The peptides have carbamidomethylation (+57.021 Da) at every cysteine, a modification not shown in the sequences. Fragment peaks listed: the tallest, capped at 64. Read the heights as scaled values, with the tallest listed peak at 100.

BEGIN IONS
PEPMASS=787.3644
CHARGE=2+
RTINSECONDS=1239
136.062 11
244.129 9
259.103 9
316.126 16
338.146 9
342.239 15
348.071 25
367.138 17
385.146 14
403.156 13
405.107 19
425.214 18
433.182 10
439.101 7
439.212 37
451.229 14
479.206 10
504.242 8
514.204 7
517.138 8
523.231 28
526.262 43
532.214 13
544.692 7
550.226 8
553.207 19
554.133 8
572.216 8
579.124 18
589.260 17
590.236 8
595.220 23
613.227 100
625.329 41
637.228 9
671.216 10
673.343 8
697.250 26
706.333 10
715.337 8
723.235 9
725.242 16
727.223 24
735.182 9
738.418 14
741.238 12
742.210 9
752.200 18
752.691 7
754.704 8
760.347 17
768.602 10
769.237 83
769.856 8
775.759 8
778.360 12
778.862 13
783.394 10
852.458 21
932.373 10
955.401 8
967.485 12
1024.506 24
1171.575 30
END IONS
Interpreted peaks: [(259.103, "b4"), (316.126, "b5"), (385.146, "b6-H2O"), (403.156, "b6"), (425.214, "y3"), (504.242, "y9-NH3++"), (526.262, "y4"), (532.214, "b7-H2O"), (550.226, "b7"), (625.329, "y5"), (706.333, "y14-H2O++"), (715.337, "y14++"), (738.418, "y6"), (778.360, "p-H2O++"), (778.862, "p-H2O++ isotope"), (852.458, "y7"), (932.373, "b11-NH3"), (967.485, "y8"), (1024.506, "y9"), (1171.575, "y10")]
Putative peptide: GSGGGSFGDNLVTRSY
P(correct): 99%
Modified residues: none
Calculated monoisotopic mass: 1572.7168 Da
Explained intensity: 31%
Bond coverage: 11 of 15
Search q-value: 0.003
Protein: Prelamin-A/C (LMNA, P02545)
Protein positions: 631-646
Precursor neutral mass: 1572.714 Da

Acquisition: The sample under study is from Homo sapiens. Experimental condition: strain: A375; material: melanoma cells; genotype: wild type; extract: MHC class I immunopeptides (mild acid elution); method: Orbitrap Astral, data dependent acquisition. Prep note: protease digestion skipped. Fragmented by HCD.